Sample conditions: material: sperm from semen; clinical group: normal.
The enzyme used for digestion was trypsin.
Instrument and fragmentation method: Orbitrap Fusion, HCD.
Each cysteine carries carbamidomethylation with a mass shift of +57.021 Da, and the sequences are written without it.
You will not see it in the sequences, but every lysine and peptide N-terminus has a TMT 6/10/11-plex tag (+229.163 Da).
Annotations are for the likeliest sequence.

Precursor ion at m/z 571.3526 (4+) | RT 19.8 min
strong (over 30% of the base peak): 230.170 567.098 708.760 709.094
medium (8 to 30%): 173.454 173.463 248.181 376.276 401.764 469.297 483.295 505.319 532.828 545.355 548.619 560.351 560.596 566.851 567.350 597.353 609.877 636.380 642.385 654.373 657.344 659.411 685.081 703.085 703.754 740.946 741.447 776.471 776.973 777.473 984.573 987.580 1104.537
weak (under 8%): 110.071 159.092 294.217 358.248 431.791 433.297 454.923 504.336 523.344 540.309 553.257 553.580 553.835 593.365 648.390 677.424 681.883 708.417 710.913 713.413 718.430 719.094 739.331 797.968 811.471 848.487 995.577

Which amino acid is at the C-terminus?
Lysine, symbol K.

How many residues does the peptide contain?
11 residues in total.

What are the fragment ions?
376.276 = y1 +K, 505.319 = y2 +E, 431.791 = y3(2+) +K, 545.355 = y5(2+) +NL, 609.877 = y6(2+) +E, 659.411 = y7(2+) +V, 740.946 = y8(2+) +Y, 797.968 = y9(2+) +N, 848.487 = y10(2+) +T, 294.217 = b1(2+) +K, 401.764 = b3(2+) +TN, 483.295 = b4(2+) +Y, 532.828 = b5(2+) +V, 597.353 = b6(2+) +E, 654.373 = b7(2+) +N, 710.913 = b8(2+) +L, 593.365 = b9(3+) +K, 636.380 = b10(3+) +E, 566.851 = precursor-18(4+), 567.098 = precursor-17(4+), 230.170 = tag ion, 567.350 = precursor-17(4+)+i, 741.447 = y8(2+)+i

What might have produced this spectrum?
* KTNYVENLKEK (near certain, 99%)